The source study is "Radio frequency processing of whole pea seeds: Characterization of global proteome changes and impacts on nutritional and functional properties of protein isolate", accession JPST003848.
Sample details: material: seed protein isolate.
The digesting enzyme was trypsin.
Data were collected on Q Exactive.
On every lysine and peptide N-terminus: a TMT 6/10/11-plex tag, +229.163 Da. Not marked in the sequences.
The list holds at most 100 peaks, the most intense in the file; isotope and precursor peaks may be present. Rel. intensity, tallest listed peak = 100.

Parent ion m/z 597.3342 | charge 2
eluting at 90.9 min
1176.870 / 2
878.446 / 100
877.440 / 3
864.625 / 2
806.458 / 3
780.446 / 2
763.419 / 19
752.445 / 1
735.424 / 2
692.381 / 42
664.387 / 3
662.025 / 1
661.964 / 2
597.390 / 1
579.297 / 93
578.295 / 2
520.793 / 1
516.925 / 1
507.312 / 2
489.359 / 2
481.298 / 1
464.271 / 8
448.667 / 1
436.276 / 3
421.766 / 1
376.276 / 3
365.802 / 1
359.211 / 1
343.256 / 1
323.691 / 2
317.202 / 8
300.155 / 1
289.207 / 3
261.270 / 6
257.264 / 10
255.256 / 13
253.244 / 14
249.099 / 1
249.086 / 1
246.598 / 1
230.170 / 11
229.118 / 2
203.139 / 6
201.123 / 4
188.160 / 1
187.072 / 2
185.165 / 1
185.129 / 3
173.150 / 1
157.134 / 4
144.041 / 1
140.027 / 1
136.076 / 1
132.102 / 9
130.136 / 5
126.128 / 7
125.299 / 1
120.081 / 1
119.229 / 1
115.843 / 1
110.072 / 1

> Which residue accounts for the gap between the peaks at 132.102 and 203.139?
The gap amounts to 71.037; the matching residue is alanine (A) at residue mass 71.037.

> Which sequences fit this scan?
SFDLADLAL
Estimated confidence: very strong, 99%

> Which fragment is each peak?
878.446 is b6, 579.297 is b3, 692.381 is b4, 763.419 is b5, 230.170 is cleaved tag, 132.102 is y1, 317.202 is b1, 464.271 is b2, 126.128 is reporter ion, 203.139 is y2, 130.136 is reporter ion, 201.123 is int. DL-CO, 664.387 is a4, 289.207 is a1, 185.129 is y2-H2O, 436.276 is a2, 187.072 is int. AD, 735.424 is a5, 229.118 is int. DL, 300.155 is int. DLA, 120.081 is imm(F)

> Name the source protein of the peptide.
glycerol kinase (KIW84_077009, A0A9D4VZA4, Pisum sativum), residues 511 to 519.

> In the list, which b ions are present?
b1, b2, b3, b4, b5 and b6.